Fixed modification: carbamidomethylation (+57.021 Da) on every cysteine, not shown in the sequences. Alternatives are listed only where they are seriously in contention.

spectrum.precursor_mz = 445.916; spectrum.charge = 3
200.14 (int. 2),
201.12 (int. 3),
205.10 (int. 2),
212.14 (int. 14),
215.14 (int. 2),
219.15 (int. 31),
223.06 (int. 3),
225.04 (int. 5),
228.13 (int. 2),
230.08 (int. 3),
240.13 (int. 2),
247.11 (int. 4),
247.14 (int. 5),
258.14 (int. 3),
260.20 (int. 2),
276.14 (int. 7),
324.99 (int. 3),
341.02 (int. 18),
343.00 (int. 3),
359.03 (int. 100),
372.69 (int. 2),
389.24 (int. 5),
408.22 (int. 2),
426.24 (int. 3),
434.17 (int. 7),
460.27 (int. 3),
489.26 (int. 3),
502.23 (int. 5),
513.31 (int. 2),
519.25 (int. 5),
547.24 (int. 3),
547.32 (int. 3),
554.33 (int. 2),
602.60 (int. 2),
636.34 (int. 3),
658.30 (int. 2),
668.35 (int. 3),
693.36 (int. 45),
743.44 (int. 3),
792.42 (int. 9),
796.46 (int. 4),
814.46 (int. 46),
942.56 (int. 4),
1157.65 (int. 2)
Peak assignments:
| m/z | ion |
|---|---|
| 389.24 | y(3) |
| 460.27 | y(4) |
| 814.46 | y(8) |
| 942.56 | y(9) |
| 247.14 | b(2) |
| 258.14 | y(2)-H2O |
| 796.46 | y(8)-H2O |
| 219.15 | a(2) |
| 426.24 | int(PGLSA) |
Call: FVM[Oxidation]KPGLSALEK (almost certain, 99%)
Molecular formula: C61H102N14O17S | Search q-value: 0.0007 | Protein match: Phycobiliprotein ApcE (apcE, O68973) | Order taken from the database: F1-V2, P5-S8, L10-K12

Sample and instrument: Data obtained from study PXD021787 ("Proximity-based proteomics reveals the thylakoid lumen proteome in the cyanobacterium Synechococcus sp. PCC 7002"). The study covers Synechococcus sp. and Picosynechococcus sp. PCC 7002. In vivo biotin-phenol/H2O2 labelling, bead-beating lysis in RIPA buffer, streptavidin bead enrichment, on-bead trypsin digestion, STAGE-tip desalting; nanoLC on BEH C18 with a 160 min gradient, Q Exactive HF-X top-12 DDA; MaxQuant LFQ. Sample conditions: strain: PCC 7002; material: cells; medium: A+ medium, 37 °C, continuous light; treatment: biotin-phenol 2.5 mM 30 min then H2O2 10 mM 1 min (APEX2 labelling); extract: streptavidin enrichment of biotinylated proteins, on-bead trypsin digest. Cleavage enzyme: trypsin. These spectra were measured on Q Exactive HF-X. These are deconvoluted peaks, so an ion of higher charge, the precursor included, can appear at its 1+ m/z.